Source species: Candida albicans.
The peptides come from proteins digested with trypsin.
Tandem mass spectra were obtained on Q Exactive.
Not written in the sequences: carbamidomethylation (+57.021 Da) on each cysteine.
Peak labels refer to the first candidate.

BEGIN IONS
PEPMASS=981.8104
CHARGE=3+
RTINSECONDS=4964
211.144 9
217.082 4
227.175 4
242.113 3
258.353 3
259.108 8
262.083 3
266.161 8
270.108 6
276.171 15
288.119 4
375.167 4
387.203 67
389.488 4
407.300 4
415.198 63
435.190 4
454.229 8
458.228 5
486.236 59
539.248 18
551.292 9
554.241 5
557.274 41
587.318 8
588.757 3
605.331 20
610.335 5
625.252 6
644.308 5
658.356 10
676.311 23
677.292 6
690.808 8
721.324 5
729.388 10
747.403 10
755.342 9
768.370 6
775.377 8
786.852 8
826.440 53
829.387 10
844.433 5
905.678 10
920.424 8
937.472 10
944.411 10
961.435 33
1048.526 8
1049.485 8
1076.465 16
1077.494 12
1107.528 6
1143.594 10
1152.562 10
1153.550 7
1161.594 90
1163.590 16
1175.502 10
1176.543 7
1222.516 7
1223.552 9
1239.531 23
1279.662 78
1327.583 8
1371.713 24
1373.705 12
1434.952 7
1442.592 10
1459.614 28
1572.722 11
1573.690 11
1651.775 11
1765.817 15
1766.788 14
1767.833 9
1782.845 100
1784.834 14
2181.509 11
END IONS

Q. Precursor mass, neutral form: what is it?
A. Mass (neutral) 2942.409 Da, computed as (m/z − 1.00728) × 3.

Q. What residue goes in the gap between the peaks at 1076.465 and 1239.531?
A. Here the gap is 163.066, a match for tyrosine (Y) with its residue mass of 163.063.

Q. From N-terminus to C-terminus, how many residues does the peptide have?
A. Residue count: 26.

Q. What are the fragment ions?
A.
539.248,y4
676.311,y5 +H
775.377,y6 +V
961.435,y8 +GE
1076.465,y9 +D
1239.531,y10 +Y
1459.614,y12 +GY
1572.722,y13 +L
786.852,y13^2
1782.845,y15 +PI
259.108,b2 +(pyro)-QF
415.198,b4 +GV
486.236,b5 +A
557.274,b6 +A
644.308,b7 +S
920.424,b9 +EF
1048.526,b10 +K
1161.594,b11 +I
1371.713,b13 +PI
944.411,y8-17
1222.516,y10-17
1442.592,y12-17
1765.817,y15-17
755.342,b8-18
1143.594,b11-18
844.433,b16-17^2
387.203,a4
211.144,int(IP)
217.082,int(SE)
227.175,int(IL)
266.161,int(HK)
270.108,int(ASE-18)
276.171,int(FK)
288.119,int(ASE)
435.190,int(ASEF)

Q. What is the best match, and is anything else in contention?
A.
* (pyro)-QFGVAASEFKIPILGYYDGEVHKYDN, firm, 99%

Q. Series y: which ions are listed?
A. y4, y5, y6, y8, y9, y10, y12, y13 and y15.

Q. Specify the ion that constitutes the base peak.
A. The annotation at m/z 1782.845 is y15, which stands for the last 15 residues (PILGYYDGEVHKYDN), charge 1+.

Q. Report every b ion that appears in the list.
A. b2, b4, b5, b6, b7, b9, b10, b11 and b13.

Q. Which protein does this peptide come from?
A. Ribosome assembly factor mrt4 (MRT4, Q5AC00), residues 205 to 230.